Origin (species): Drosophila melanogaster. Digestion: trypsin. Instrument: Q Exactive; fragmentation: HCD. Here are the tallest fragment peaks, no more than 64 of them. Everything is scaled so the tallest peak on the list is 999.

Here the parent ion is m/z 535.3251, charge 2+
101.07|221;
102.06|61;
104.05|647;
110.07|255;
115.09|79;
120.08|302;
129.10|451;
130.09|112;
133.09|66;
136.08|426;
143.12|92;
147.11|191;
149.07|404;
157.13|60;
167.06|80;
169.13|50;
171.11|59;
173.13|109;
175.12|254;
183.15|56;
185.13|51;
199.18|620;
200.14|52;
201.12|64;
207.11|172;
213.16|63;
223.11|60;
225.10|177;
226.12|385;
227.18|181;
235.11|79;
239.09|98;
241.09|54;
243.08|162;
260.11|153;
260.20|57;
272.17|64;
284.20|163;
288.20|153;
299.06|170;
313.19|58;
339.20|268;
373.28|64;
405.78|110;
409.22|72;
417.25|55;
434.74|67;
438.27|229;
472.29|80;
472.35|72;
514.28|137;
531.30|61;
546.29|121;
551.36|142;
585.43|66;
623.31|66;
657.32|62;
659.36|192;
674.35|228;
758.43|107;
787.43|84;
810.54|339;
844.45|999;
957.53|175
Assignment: MQPQIVLLK
Estimated probability: 99%
Alternative assignments: -
PTMs: none
Monoisotopic mass: 1068.6365 Da
Explained intensity: 24%
Organism: Drosophila melanogaster
Observed mass: 1068.636 Da
Order taken from the database: M1-Q2, P3-Q4
Peak annotations:
imm. Q: 101.07
imm. M: 104.05
y1-H2O: 129.10
y1-NH3: 130.09
y1: 147.11
b2-NH3: 243.08
b2: 260.11
y2: 260.20
y3: 373.28
y7++: 405.78
y4: 472.35
y5: 585.43
y7: 810.54